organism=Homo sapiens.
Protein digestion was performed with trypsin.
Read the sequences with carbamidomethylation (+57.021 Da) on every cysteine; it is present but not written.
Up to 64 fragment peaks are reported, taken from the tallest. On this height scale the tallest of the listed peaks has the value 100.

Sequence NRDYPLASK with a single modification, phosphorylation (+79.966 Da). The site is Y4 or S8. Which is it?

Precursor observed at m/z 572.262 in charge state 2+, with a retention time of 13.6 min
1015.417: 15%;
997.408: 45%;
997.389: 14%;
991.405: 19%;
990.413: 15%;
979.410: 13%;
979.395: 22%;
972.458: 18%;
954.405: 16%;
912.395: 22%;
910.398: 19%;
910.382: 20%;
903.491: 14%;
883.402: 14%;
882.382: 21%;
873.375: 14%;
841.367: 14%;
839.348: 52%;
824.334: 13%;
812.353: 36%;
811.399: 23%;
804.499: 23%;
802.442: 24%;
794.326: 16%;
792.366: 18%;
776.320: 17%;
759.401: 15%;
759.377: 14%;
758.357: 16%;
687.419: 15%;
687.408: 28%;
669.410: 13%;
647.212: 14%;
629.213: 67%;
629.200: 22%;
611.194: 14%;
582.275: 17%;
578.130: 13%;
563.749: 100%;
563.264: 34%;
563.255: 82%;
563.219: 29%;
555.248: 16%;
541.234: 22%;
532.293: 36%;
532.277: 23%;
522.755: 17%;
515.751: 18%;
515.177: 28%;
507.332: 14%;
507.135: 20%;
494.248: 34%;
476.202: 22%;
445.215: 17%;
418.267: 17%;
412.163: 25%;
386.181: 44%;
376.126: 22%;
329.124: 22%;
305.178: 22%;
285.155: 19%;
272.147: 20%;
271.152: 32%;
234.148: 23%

The peptide is NRDY[+79.9663]PLASK; the site is Y4. Y4 accounts for y2 at 234.148, b4 at 629.213 and b6 at 839.348, which S8 cannot do.

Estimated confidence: confident, 99%
Explained peaks: 234.148 = y2 | 271.152 = b2 | 305.178 = y3 | 386.181 = b3 | 418.267 = y4 | 563.255 = precursor-H2O++ | 563.749 = precursor-NH3++ | 611.194 = b4-H2O | 629.213 = b4 | 758.357 = y6 | 839.348 = b6 | 873.375 = y7 | 910.382 = b7 | 979.410 = b8-H2O | 997.408 = b8